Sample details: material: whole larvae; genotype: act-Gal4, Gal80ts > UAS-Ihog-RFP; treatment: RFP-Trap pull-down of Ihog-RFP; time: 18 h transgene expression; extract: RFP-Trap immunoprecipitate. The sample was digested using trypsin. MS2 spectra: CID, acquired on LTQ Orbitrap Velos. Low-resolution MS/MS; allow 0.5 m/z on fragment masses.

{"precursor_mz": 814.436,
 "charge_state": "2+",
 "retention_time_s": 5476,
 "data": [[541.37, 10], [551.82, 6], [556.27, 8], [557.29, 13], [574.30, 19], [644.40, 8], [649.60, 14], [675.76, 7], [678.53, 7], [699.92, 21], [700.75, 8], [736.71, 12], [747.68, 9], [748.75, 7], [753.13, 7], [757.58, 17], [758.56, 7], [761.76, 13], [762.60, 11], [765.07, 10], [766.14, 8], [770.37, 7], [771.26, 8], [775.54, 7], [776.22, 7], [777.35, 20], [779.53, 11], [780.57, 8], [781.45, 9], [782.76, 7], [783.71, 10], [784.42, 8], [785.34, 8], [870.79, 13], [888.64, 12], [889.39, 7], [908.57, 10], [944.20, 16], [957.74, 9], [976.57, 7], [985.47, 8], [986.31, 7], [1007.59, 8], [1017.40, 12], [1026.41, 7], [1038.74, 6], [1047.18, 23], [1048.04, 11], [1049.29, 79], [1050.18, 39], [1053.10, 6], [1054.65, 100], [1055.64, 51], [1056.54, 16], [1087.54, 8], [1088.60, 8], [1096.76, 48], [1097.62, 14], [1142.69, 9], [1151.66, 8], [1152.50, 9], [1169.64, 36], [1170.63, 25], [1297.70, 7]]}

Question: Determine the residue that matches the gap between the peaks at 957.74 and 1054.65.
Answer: Difference 96.91, in line with proline (P) (residue mass 97.05).

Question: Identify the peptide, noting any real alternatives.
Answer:
#1 NSEKDPSLLELVQR: near certain, 99%

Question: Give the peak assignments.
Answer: 1054.65: y9, 1055.64: y9 13C, 1169.64: y10, 1170.63: y10 13C, 574.30: b5, 757.58: y6, 649.60: y11^2, 870.79: y7, 557.29: b5-17, 957.74: y8, 1151.66: y10-18, 644.40: y5, 556.27: b5-18

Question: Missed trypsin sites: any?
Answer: 1, namely after K4.

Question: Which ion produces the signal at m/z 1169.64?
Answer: What appears at m/z 1169.64 is y10, namely the last 10 residues (DPSLLELVQR), charge 1+.

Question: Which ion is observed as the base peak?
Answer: m/z 1054.65 corresponds to y9, i.e. the last 9 residues (PSLLELVQR), charge 1+.